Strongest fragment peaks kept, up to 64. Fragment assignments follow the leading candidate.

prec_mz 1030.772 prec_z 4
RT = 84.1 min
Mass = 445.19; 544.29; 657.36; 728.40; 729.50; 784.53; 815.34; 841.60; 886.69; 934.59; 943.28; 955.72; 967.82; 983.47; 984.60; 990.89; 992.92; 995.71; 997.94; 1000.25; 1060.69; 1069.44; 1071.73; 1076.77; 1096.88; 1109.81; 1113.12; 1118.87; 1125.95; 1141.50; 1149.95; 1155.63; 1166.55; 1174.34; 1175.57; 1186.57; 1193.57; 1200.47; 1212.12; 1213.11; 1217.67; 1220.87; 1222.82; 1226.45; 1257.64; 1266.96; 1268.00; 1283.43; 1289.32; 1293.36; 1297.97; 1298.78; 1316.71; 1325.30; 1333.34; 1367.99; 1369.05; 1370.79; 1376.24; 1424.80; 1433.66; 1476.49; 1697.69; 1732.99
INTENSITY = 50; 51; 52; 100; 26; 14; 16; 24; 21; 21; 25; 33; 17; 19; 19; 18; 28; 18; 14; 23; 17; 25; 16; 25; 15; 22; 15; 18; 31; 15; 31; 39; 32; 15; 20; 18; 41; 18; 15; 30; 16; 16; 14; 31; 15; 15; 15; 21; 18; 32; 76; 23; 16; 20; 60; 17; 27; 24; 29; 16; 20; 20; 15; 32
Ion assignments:
| m/z | ion |
|---|---|
| 445.19 | y(4) |
| 544.29 | y(5) |
| 657.36 | y(6) |
| 728.40 | y(7) |
| 841.60 | y(8) |
| 1141.50 | y(11) |
| 886.69 | y(17)^2 |
| 992.92 | y(19)^2 |
| 1155.63 | y(22)^2 |
| 1213.11 | y(23)^2 |
| 815.34 | b(7) |
| 1200.47 | b(11) |
| 1257.64 | b(12) |
| 1370.79 | b(13) |
| 1069.44 | b(19)^2 |
| 1175.57 | b(21)^2 |
| 1297.97 | b(23)^2 |
| 1333.34 | b(24)^2 |
| 1369.05 | b(25)^2 |
| 1433.66 | b(26)^2 |
| 983.47 | y(19)-H2O^2 or b(9)-NH3 |
| 1166.55 | b(21)-H2O^2 or b(21)-NH3^2 |
| 729.50 | y(7) isotope |
First choice: EQGQPFQGQLSGLYYNGLK[Formyl]VLNMAAENDANIAIVGNVR
Reliability: good
Explained intensity: 48%; Bond coverage: 18 of 37

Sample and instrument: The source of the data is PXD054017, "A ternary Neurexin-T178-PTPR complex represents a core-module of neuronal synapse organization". The study covers Mus musculus and Rattus norvegicus. Conditions of this sample: material: brain membrane fraction; treatment: affinity purification with anti-NRX1-3; method: Orbitrap Elite, CID top10. The protein sample was treated with trypsin for digestion. Acquired with CID fragmentation. Low-resolution MS/MS; allow 0.5 m/z on fragment masses.